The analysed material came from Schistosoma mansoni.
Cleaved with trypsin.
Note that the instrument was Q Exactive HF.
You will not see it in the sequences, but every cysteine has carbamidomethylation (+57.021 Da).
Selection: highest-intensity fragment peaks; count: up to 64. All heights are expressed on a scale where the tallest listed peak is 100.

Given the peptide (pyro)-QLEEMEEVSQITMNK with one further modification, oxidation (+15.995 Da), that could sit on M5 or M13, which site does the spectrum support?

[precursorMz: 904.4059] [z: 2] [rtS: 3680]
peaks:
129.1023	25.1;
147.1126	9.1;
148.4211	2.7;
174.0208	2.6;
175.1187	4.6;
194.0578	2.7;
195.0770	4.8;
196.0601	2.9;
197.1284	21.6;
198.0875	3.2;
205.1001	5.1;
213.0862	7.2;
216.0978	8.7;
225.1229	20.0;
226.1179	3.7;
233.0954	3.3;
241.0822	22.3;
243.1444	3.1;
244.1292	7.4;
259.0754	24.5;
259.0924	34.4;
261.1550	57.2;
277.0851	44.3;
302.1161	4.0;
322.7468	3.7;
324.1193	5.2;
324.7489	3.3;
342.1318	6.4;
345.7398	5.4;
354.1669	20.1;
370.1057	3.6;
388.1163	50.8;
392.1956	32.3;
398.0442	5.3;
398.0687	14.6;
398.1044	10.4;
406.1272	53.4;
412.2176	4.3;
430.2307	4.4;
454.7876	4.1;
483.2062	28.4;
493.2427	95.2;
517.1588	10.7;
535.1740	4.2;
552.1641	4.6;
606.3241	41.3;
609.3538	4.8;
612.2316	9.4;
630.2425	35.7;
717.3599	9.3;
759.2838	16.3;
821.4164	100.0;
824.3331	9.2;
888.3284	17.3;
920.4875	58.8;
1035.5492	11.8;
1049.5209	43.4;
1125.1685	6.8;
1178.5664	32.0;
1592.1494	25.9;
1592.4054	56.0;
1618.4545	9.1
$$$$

M5, not M13, is consistent with y4 at 493.2427, y7 at 821.4164 and y8 at 920.4875. It is on M5, making the peptide (pyro)-QLEEM(ox)EEVSQITMNK.

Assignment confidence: 99%
Ions assigned: 147.1126 is y1 | 261.1550 is y2 | 392.1956 is y3 | 493.2427 is y4 | 606.3241 is y5 | 821.4164 is y7 | 920.4875 is y8 | 1049.5209 is y9 | 1178.5664 is y10 | 225.1229 is b2 | 354.1669 is b3 | 483.2062 is b4 | 630.2425 is b5 | 759.2838 is b6 | 888.3284 is b7 | 129.1023 is y1-H2O | 243.1444 is y2-H2O | 244.1292 is y2-NH3 | 717.3599 is y6-NH3 | 612.2316 is b5-H2O | 824.3331 is b7-CH4SO | 197.1284 is a2 | 198.0875 is int(SQ-H2O) | 205.1001 is int(TM-CO) | 216.0978 is int(SQ) | 233.0954 is int(TM) | 241.0822 is int(EE-H2O) | 259.0754 is int(EM(ox)-H2O) | 259.0924 is int(EE) | 277.0851 is int(EM(ox)) | 388.1163 is int(EEM(ox)-H2O) | 406.1272 is int(EEM(ox)) | 430.2307 is int(SQIT)